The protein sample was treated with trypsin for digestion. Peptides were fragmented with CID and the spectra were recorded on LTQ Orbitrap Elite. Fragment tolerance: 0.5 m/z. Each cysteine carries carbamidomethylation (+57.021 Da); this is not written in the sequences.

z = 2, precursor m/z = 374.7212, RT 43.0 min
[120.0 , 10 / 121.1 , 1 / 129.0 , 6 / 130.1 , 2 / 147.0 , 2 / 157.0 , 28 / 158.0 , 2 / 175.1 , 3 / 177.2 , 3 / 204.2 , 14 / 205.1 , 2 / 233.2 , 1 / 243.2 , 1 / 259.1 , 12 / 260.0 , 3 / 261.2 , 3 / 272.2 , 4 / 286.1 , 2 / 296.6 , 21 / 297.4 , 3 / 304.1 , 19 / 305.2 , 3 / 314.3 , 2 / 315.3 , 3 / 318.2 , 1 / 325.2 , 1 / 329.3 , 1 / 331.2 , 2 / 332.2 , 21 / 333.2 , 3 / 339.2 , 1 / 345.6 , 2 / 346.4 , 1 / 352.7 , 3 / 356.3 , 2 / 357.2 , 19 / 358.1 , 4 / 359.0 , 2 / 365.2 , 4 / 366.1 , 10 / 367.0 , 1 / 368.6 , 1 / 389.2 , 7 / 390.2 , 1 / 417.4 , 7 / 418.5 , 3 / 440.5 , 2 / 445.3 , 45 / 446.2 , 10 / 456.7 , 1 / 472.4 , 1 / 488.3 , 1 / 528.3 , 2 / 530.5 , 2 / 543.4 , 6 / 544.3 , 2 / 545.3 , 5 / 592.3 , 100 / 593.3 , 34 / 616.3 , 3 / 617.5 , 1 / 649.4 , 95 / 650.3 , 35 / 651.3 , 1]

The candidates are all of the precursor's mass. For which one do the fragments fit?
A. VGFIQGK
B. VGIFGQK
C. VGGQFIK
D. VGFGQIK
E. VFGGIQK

Option A, VGFIQGK. Totals of matched b and y ions: 12 for A, 8 for B, 7 for C, 9 for D and 5 for E.

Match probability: 99%
Matched peaks: 120.0 is immonium F | 147.0 is y1 | 157.0 is b2 | 204.2 is y2 | 286.1 is b3-H2O | 296.6 is y5 2+ | 304.1 is b3 | 332.2 is y3 | 389.2 is a4 | 445.3 is y4 | 446.2 is y4 iso1 | 528.3 is b5-NH3 | 545.3 is b5 | 592.3 is y5 | 593.3 is y5 iso1 | 649.4 is y6 | 650.3 is y6 iso1